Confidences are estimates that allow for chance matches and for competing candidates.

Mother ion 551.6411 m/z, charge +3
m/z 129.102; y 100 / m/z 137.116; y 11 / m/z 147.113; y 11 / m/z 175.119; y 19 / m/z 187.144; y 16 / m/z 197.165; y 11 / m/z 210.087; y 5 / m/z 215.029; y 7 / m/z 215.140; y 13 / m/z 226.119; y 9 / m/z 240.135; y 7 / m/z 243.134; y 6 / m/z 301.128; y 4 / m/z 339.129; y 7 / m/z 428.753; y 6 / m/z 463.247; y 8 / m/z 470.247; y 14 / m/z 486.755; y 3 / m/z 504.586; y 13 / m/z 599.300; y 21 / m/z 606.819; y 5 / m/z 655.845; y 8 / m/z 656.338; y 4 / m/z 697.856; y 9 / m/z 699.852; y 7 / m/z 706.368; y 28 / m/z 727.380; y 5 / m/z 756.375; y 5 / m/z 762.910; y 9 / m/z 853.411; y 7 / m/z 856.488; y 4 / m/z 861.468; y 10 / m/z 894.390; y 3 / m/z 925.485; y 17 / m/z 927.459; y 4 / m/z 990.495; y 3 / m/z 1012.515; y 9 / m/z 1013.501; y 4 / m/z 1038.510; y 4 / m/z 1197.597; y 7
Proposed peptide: KITIGQSPTEKGHTR
Match probability: 99%
Could also be: nothing close
PTMs: none
Chemical formula: C70H121N23O23
Theoretical neutral mass: 1651.9006 Da
Error: +0.5 ppm
Explained intensity: 34%
Bonds covered: 9 of 14
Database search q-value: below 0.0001
Organism: Mus musculus
Observed mass: 1651.901 Da
Residues the ladder does not order: G5-Q6, P8-T9, E10-K11, G12-T14
Ion assignments: y1 (175.119), y8²⁺ (463.247), y4 (470.247), y11²⁺ (599.300), y12²⁺ (655.845), y13-NH3²⁺ (697.856), y13²⁺ (706.368), y6 (727.380), y14²⁺ (762.910), y8 (925.485), y9 (1012.515), y11 (1197.597)

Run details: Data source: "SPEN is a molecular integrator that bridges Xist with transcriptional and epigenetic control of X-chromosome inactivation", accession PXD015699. The sample was prepared from Mus musculus. Conditions of this sample: material: nuclear extract; extract: GFP-trap immunoprecipitate. The enzyme used for digestion was trypsin. Instrument: Q Exactive HF-X, HCD.